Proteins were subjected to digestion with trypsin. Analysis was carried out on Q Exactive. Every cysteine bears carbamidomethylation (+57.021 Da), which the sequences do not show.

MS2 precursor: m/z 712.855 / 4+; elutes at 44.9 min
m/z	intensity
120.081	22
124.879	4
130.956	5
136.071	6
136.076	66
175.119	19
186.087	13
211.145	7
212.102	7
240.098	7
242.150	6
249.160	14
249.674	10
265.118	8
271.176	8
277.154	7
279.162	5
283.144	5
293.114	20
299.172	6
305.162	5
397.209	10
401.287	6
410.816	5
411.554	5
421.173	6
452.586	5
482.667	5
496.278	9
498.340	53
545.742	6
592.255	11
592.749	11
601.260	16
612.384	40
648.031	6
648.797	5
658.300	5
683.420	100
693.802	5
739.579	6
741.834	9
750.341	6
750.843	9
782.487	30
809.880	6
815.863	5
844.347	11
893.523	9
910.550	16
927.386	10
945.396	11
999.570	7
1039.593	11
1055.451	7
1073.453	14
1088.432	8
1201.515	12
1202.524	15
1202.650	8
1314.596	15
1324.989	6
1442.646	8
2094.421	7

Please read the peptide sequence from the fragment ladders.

The uncharged mass of the precursor at m/z 712.855 (4+) is 2847.391 Da.

The y ions, taken from the C-terminus, build up from water plus a proton (19.018):
y1 175.119: +156.101 = R
y3 401.287: +226.168 = tentatively L/I + L/I
y4 498.340: +97.053 = P
y5 612.384: +114.044 = N
y6 683.420: +71.036 = A
y7 782.487: +99.067 = V
y8 910.550: +128.063 = Q
y9 1039.593: +129.043 = E
y10 1202.650: +163.057 = Y
Step from the last y ion to MH+: 1645.75 = a gap that this step does not resolve

b ladder, read from the N-terminal end, beginning with a proton (1.007):
b2 277.154: +276.147 = a gap consistent with L/I + Y
b(n) 844.347: +567.193 = a gap that this step does not resolve
b(n) 945.396: +101.049 = T
b(n) 1073.453: +128.057 = Q
b(n) 1201.515: +128.062 = Q
b(n) 1314.596: +113.081 = L/I
b(n) 1442.646: +128.050 = Q

From b 1442.646, y 1202.650 and the neutral mass: 204.11 = a gap consistent with F + G

Result: <gap 276.147><gap 567.193>TQQLQ<gap 204.11>YEQVANP<gap 226.168>R, incomplete where a mass is shown. Read L as L or I.

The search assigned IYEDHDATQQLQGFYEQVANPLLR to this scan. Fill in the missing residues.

276.147 = IY (calculated 276.147)
567.193 = EDHDA (calculated 567.193)
204.11 = GF (calculated 204.090)
226.168 = LL (calculated 226.168)
Its calculated mass is 2847.383 Da, and the precursor gives 2847.391.

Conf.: 99%
Ions assigned: 683.420 y6 | 136.076 Y immonium | 498.340 y4 | 612.384 y5 | 782.487 y7 | 120.081 F immonium | 293.114 internal YE | 175.119 y1 | 910.550 y8 | 601.260 b10++ | 1314.596 b11 | 1202.524 b10 isotope | 1073.453 b9 | 249.160 a2 | 186.087 internal QG | 1201.515 b10 | 592.255 b10-H2O++ | 1039.593 y9 | 945.396 b8 | 844.347 b7 | 592.749 b10-NH3++ | 249.674 y4++ | 927.386 b8-H2O | 750.843 b13++ isotope | 893.523 y8-NH3 | 741.834 b13-NH3++ | 1202.650 y10 | 1442.646 b12 | 271.176 y2-NH3 | 265.118 internal YE-CO | 1055.451 b9-H2O | 211.145 internal PL | 277.154 b2 | 212.102 internal NP | 242.150 internal QL | 401.287 y3 | 750.341 b13++ | 421.173 internal YEQ | 299.172 internal LQG | 648.797 b11-H2O++